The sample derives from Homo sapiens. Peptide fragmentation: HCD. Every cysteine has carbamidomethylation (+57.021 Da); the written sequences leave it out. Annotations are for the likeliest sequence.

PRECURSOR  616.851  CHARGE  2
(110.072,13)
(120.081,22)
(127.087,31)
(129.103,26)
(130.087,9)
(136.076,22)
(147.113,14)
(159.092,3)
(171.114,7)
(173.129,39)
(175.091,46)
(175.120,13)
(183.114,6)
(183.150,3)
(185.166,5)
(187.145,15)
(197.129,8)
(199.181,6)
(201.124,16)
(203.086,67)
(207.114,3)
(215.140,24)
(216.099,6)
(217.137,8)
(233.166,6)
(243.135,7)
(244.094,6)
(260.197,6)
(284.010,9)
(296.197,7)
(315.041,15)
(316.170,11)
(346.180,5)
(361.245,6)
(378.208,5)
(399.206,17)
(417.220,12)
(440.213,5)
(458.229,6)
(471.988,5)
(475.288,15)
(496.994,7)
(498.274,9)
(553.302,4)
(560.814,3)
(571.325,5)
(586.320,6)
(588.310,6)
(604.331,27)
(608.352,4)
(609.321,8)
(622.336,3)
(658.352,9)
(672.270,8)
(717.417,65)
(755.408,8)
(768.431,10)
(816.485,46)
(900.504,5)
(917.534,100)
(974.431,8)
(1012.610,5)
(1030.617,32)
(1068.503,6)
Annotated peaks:
y1-H2O	129.103
y1-NH3	130.087
y1	147.113
TV-CO internal	173.129
a2	175.091
TV-H2O internal	183.114
IT-CO internal	187.145
IT-H2O internal	197.129
TV internal	201.124
b2	203.086
IT internal	215.140
NT internal	216.099
LE internal	243.135
EN internal	244.094
y2	260.197
b3	316.170
MIT internal	346.180
y3	361.245
b4-H2O	399.206
b4	417.220
LENT internal	458.229
y4	475.288
b5-H2O	498.274
y5-H2O	586.320
y5	604.331
y6	717.417
y7	816.485
y8-NH3	900.504
y8	917.534
y9-H2O	1012.610
y9	1030.617
Peptide matches:
1. AMITVLENTIK (99%)
PTMs: none
Molecular formula: C54H97N13O17S
Calculated monoisotopic mass: 1231.6846 Da
Intensity explained: 71%
Bond coverage: 9 of 10
Source protein: Coiled-coil domain-containing protein 92 (CCDC92, Q53HC0)
Protein positions: 114-124
Species: Homo sapiens
Precursor neutral mass: 1231.687 Da
Residues whose order the peaks leave open: A1-M2